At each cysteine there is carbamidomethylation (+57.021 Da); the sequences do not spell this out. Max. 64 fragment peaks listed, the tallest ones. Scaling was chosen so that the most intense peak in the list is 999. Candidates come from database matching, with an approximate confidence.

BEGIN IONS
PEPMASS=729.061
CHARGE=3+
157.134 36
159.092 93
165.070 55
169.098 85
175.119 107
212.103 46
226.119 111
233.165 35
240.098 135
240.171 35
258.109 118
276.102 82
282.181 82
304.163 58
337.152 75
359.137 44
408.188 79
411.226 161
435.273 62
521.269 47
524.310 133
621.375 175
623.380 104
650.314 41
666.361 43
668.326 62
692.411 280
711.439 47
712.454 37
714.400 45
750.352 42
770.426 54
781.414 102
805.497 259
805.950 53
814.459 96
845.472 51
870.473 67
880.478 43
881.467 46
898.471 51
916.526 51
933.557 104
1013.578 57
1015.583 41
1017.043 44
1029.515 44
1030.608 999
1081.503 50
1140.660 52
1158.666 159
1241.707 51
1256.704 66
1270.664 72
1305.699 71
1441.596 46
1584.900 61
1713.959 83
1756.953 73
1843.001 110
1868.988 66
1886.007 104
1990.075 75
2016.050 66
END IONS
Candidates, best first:
1) EQPALELVM[Oxidation]QPQLASVLFR	confident, 99%
Modifications: oxidation on M9; Chemical formula: C98H161N25O29S; Matched intensity: 66%; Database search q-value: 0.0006
Peaks accounted for: y9 1030.61 | y6 692.41 | y7 805.50 | y5 621.38 | PALE internal 411.23 | y10 1158.67 | b2-H2O 240.10 | PALEL internal 524.31 | b2 258.11 | QP internal 226.12 | y1 175.12 | PALELV internal 623.38 | y8 933.56 | b7 781.41 | PA internal 169.10 | PAL internal 282.18 | M[Oxidation]Q internal 276.10 | b4-H2O 408.19 | b3-H2O 337.15 | y11 1305.70 | b6 668.33 | y3 435.27 | y9-NH3 1013.58 | y10-H2O 1140.66 | y8-NH3 916.53 | y11-CH4SO 1241.71 | b5-H2O 521.27 | b8 880.48 | b6-H2O 650.31

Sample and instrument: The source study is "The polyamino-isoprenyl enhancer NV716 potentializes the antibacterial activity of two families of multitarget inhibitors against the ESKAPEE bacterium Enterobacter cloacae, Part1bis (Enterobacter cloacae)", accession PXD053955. The origin of the sample is Enterobacter cloacae. Sample details: strain: ATCC 23355; material: cell lysate; extract: streptavidin enrichment of click-labelled proteins. The proteins underwent trypsin digestion. The spectra were recorded on Q Exactive Plus. Fragment peaks have been charge-reduced to 1+ wherever their charge could be determined.